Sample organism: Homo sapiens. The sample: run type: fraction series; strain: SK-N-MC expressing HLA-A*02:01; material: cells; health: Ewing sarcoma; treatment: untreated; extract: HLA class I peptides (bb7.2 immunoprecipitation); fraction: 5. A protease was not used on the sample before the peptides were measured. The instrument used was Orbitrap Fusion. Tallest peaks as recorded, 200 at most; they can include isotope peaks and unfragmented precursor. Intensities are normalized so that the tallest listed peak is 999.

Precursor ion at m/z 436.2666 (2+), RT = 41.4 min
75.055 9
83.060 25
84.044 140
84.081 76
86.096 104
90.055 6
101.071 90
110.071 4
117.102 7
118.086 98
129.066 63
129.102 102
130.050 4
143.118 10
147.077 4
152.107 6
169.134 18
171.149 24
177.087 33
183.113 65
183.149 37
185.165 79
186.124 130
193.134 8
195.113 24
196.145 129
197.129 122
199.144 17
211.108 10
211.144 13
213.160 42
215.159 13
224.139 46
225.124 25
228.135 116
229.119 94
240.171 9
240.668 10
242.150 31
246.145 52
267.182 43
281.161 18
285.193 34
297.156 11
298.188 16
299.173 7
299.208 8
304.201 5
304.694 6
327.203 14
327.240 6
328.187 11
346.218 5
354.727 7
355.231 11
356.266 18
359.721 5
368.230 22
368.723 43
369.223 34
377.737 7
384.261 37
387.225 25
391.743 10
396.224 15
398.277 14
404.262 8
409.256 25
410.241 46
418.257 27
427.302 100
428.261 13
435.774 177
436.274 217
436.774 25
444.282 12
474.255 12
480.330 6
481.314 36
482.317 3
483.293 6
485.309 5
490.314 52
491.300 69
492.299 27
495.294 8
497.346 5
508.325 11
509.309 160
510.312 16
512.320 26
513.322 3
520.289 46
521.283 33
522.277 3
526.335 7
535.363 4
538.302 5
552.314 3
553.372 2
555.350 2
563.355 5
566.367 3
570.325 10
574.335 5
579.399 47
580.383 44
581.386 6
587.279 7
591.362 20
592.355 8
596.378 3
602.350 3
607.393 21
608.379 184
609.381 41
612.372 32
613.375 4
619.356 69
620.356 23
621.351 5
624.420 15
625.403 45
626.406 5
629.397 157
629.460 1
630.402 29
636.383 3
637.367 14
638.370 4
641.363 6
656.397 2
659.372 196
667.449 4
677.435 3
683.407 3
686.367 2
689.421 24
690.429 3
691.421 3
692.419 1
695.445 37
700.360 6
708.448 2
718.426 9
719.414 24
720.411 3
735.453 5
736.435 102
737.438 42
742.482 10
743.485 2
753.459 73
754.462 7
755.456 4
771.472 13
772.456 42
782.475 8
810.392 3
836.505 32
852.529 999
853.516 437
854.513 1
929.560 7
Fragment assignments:
84.081 → K-NH3 immonium
86.096 → L/I immonium
90.055 → y1
177.087 → y2
185.165 → a2
213.160 → b2
387.225 → y4
391.743 → b8++
398.277 → b4
474.255 → y5
485.309 → b5
602.350 → y6
641.363 → y7-H2O
659.372 → y7
667.449 → a7
677.435 → b7-H2O
695.445 → b7
772.456 → y8
782.475 → b8
Match: VLGKSPLSA
Probability correct: 0.90
Close rivals: VKGVLEQV (prob. 0.05)
PTMs: none | Formula: C39H70N10O12 | Precursor mass error: +1.4 ppm | Cleavages seen: 7 of 8 | From protein: Myb-binding protein 1A (MYBBP1A, Q9BQG0) | Precursor neutral mass: 870.519 Da | Order not shown by the fragments: P6-L7